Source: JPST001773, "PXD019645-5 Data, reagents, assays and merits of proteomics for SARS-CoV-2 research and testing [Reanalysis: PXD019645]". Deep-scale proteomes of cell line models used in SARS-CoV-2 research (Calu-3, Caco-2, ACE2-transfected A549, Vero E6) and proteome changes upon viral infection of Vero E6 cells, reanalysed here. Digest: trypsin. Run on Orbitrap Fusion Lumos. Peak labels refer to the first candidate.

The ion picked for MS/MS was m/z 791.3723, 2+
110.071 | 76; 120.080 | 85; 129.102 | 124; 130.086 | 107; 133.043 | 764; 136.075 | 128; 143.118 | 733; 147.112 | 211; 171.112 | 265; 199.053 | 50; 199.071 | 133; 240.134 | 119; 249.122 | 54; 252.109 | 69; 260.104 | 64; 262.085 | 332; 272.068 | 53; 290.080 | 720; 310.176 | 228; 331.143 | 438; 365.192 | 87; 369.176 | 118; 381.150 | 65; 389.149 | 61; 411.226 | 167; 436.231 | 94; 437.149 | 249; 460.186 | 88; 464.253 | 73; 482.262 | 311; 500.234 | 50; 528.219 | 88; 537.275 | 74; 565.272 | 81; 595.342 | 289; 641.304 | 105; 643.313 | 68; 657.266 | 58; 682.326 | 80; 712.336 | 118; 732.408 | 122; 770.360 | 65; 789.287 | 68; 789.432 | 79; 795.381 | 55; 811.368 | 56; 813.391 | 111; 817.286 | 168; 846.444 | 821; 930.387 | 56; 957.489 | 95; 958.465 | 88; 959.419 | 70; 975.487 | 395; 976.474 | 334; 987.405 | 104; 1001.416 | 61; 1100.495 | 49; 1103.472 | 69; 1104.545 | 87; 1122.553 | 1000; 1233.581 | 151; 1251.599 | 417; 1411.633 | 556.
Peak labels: 147.11 -> y1, 310.18 -> y2, 411.23 -> y3, 482.26 -> y4, 595.34 -> y5, 732.41 -> y6, 789.43 -> y7, 846.44 -> y8, 975.49 -> y9, 1122.55 -> y10, 1251.60 -> y11, 1411.63 -> y12, 171.11 -> b2, 331.14 -> b3, 460.19 -> b4, 987.41 -> b9, 1100.50 -> b10, 129.10 -> y1-H2O, 130.09 -> y1-NH3, 464.25 -> y4-H2O, 957.49 -> y9-H2O, 958.47 -> y9-NH3, 1104.55 -> y10-H2O, 1233.58 -> y11-H2O, 143.12 -> a2, 252.11 -> int GGH, 260.10 -> int VC(cam), 262.09 -> int C(cam)E-CO, 272.07 -> int C(cam)E-H2O, 290.08 -> int C(cam)E, 365.19 -> int GGHL, 381.15 -> int EGGH, 389.15 -> int VC(cam)E, 437.15 -> int C(cam)EF, 110.07 -> Imm-H, 120.08 -> Imm-F, 133.04 -> Imm-C(cam), 136.08 -> Imm-Y
Matches:
- AVC(cam)EFEGGHLATYK (99%)
Calculated monoisotopic mass: 1580.7293 Da
Precursor mass error: +0.5 ppm
Explained intensity: 80%
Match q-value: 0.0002
Neutral mass: 1580.730 Da
Residues the ladder does not order: A1-V2